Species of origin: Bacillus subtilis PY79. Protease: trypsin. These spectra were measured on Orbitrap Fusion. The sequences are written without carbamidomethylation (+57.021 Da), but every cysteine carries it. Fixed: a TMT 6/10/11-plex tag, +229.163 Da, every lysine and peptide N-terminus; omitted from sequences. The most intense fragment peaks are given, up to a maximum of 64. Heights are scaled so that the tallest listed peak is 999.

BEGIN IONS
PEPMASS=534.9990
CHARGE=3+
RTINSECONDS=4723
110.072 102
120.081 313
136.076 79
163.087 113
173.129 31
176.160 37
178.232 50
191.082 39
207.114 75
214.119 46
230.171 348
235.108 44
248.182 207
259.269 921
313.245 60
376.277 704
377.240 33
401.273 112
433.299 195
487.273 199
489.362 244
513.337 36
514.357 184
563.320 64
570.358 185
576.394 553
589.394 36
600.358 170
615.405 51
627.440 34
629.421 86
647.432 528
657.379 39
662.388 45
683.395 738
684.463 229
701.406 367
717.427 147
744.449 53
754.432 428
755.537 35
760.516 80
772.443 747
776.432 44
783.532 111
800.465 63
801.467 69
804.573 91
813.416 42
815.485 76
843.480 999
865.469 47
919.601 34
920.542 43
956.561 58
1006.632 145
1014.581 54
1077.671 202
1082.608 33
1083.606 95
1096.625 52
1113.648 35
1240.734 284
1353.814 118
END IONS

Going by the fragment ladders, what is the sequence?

The neutral mass calculated from the precursor m/z 534.9990 and charge 3+ is 1601.975 Da.

From a start of water plus a proton (19.018), the y ions read from the C-terminal end:
y1 376.277: +357.259 = K(+229.16)
y2 489.362: +113.085 = L/I
y3 576.394: +87.032 = S
y4 647.432: +71.038 = A
y5 760.516: +113.084 = L/I
Final y -> MH+: 842.47 = a gap, not read here

b series, read from the N-terminus, starting from a proton (1.007):
b2 487.273: +486.266 = a gap, perhaps A + W, or C(+57.02) + P, or E + Q, after taking off the terminal +229.16
b3 600.358: +113.085 = L/I
b4 701.406: +101.048 = T
b5 772.443: +71.037 = A
b6 843.480: +71.037 = A
b7 956.561: +113.081 = L/I

Sequence with mass gaps: <486.266>LTAALASLK. L stands for leucine or isoleucine, which have the same mass.

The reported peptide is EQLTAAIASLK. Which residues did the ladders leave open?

486.266 = [TMT6plex]-EQ (calculated 486.264)
Whole peptide: calculated 1601.976 Da, measured 1601.975.

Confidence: 0.99
Annotation: b6 (843.480), b5 (772.443), b4-H2O (683.395), y1 (376.277), y3 (576.394), y4 (647.432), b5-H2O (754.432), b4 (701.406), intact tag (230.171), y2 (489.362), b2 (487.273), b3 (600.358), y4-H2O (629.421), y5 (760.516), a6 (815.485), b7 (956.561), a5 (744.449), b9-H2O (1096.625)